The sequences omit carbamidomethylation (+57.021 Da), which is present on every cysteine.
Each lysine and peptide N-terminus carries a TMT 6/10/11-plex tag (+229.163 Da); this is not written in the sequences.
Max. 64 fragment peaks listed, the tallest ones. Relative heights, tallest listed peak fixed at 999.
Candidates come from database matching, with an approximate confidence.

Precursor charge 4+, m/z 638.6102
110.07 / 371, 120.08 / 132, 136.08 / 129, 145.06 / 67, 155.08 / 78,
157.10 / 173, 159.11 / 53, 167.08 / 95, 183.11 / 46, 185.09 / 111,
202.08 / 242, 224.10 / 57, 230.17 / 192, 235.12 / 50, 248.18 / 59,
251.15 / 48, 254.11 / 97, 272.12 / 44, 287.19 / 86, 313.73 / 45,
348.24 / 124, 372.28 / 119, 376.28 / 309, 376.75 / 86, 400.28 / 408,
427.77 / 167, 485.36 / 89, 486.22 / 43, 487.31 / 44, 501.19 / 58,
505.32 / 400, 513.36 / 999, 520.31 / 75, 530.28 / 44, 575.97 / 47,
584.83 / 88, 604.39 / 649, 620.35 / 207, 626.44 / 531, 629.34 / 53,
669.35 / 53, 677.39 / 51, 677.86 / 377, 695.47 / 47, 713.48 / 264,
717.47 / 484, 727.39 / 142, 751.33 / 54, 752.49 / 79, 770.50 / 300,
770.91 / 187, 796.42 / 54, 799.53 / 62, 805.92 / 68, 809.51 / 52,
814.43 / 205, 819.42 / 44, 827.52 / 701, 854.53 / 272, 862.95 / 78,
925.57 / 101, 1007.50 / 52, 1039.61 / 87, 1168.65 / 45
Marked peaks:
- 513.36: b3
- 827.52: b7
- 604.39: y3
- 626.44: b4
- 717.47: y4
- 400.28: b2
- 505.32: y2
- 677.86: y10²⁺
- 110.07: imm. H
- 376.28: y1
- 770.50: b6
- 854.53: y5
- 713.48: b5
- 620.35: y9²⁺
- 814.43: y13²⁺
- 230.17: tag ion
- 770.91: y12²⁺
- 157.10: internal PS-CO
- 427.77: y5²⁺
- 727.39: y11²⁺
- 372.28: a2
- 185.09: internal PS
- 925.57: y6
- 254.11: internal PSS-H2O
- 167.08: internal PS-H2O
- 485.36: a3
- 584.83: y8²⁺
- 1039.61: y7
- 287.19: b1
- 752.49: b6-H2O
- 155.08: internal GP
- 862.95: y14²⁺
- 520.31: y7²⁺
- 805.92: y13-NH3²⁺
- 145.06: internal SG
- 799.53: a7
- 669.35: y10-NH3²⁺
- 809.51: b7-H2O
- 251.15: internal HL
- 695.47: b5-H2O
- 1168.65: y8
- 272.12: internal PSS
- 487.31: y2-H2O
- 486.22: internal PSSVN(+0.98)
Proposed sequence: GIILSGGPSSVN(+0.98)AENAHLVEK
Match confidence: 99%
Next best: none close
Calculated mass: 2550.4059 Da | Mass error: +2.3 ppm | Explained intensity: 86% | Backbone bonds with an ion: 20 of 20 | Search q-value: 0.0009 | Measured neutral mass: 2550.412 Da | Residues the ladder does not order: none

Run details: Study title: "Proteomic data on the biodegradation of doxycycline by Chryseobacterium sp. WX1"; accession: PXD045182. Sample: Chryseobacterium sp. P567. Conditions of this sample: strain: WX1; material: cells; time: 24 h; medium: doxycycline degradation medium. Proteins were proteolysed with trypsin. Spectra were acquired by HCD fragmentation; the instrument was Orbitrap Exploris 480.